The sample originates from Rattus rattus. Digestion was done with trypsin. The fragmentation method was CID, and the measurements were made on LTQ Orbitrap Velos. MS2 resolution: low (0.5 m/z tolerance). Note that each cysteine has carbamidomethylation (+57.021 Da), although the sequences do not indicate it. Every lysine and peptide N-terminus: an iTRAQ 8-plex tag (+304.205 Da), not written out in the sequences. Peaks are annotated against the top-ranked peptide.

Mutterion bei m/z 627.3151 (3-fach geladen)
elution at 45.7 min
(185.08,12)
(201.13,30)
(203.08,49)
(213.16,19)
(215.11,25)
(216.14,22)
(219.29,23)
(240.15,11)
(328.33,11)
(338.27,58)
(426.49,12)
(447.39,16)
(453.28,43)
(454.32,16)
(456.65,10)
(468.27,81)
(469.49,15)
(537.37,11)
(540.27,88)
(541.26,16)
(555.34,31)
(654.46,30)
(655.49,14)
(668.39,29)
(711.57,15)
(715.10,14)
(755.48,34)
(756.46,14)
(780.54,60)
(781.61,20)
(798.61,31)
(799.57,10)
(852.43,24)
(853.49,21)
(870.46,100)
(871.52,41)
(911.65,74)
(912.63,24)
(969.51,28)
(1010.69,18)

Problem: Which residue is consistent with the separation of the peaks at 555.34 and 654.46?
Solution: The observed gap, 99.12, agrees with the residue mass of valine (V), 99.07.

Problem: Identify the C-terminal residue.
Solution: That is arginine (R).

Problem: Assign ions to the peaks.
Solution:
mz,ion
338.27,y2 +YR
453.28,y3 +D
540.27,y4 +S
668.39,y5 +Q
755.48,y6 +S
870.46,y7 +D
969.51,y8 +V
468.27,b1 +Y
555.34,b2 +S
654.46,b3 +V
711.57,b4 +G
798.61,b5 +S
911.65,b6 +L
1010.69,b7 +V
852.43,y7-H2O
537.37,b2-H2O
780.54,b5-H2O
454.32,y3 isotope
541.26,y4 isotope
655.49,b3 isotope
756.46,y6 isotope
781.61,b5-H2O isotope
799.57,b5 isotope
871.52,y7 isotope
912.63,b6 isotope

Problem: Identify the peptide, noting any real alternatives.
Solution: YSVGSLVDSQSDYR (99%)

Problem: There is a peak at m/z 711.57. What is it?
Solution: mz=711.57; ion=b4; description=the first 4 residues (YSVG), charge 1+

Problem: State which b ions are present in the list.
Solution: b1, b2, b3, b4, b5, b6 and b7.